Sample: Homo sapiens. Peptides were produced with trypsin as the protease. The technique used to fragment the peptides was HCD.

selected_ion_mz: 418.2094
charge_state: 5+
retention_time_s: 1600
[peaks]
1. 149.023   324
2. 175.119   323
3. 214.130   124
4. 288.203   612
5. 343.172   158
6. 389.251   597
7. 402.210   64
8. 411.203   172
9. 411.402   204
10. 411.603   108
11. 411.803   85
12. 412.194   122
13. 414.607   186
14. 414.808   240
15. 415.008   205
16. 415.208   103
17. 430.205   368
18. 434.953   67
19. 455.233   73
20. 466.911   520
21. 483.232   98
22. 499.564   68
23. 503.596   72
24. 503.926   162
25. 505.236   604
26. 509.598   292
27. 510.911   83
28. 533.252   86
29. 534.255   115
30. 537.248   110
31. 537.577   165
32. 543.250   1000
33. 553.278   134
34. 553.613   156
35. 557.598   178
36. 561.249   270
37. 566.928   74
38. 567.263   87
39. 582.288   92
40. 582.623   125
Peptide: RGESMQPNRRADDNATIR
Estimated confidence: 99%
Modified residues: none
Elemental formula: C81H139N33O30S
Precursor mass error: +0.9 ppm
Intensity explained: 76%
Source protein: Eukaryotic translation initiation factor 3 subunit G (EIF3G, O75821)
Species: Homo sapiens
Precursor neutral mass: 2086.011 Da
Explained peaks:
175.12 → y(1)+
214.13 → b(2)+
288.20 → y(2)+
343.17 → b(3)+
389.25 → y(3)+
402.21 → a(4)+
412.19 → b(4)-H2O+
414.61 → precursor-H2O^5
414.81 → precursor-NH3^5
415.01 → precursor-NH3^5 13C
415.21 → precursor-NH3^5 13C2
430.21 → b(4)+
466.91 → y(12)+++
505.24 → b(13)+++
509.60 → y(13)+++
533.25 → a(5)+
543.25 → b(14)+++
553.28 → y(14)+++
553.61 → y(14)+++ 13C
561.25 → b(5)+
566.93 → b(15)+++
567.26 → b(15)+++ 13C
582.29 → y(15)+++
582.62 → y(15)+++ 13C